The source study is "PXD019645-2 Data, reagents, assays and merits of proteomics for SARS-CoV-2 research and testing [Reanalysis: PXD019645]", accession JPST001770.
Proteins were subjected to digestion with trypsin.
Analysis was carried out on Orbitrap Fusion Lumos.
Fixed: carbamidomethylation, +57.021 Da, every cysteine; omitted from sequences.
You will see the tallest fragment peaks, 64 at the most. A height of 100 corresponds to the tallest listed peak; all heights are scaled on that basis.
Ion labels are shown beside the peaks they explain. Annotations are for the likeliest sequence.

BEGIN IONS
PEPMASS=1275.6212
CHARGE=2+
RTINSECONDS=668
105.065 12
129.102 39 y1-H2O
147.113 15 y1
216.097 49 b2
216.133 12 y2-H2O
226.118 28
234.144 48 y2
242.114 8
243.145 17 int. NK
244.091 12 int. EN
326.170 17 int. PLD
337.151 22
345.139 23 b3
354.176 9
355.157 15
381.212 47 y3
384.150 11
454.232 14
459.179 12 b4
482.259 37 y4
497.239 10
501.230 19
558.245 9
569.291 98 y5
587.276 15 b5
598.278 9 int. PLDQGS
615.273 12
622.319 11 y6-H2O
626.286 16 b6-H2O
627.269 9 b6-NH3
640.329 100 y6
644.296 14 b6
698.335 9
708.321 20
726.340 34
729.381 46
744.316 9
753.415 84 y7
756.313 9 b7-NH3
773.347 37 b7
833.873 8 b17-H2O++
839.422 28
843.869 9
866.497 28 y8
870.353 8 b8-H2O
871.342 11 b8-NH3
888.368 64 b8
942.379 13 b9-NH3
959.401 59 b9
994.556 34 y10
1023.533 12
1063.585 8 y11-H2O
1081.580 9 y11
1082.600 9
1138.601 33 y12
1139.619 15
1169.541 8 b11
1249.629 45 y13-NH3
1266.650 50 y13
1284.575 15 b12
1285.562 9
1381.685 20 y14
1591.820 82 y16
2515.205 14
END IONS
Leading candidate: SQENKGEDAPLDQGSGAILASTFSK
Probability: 0.99
PTMs: none
Formula: C107H172N30O42
Explained intensity: 76%
Bonds covered: 21 of 24
Residues the ladder does not order: S1-Q2, P10-L11, G16-A17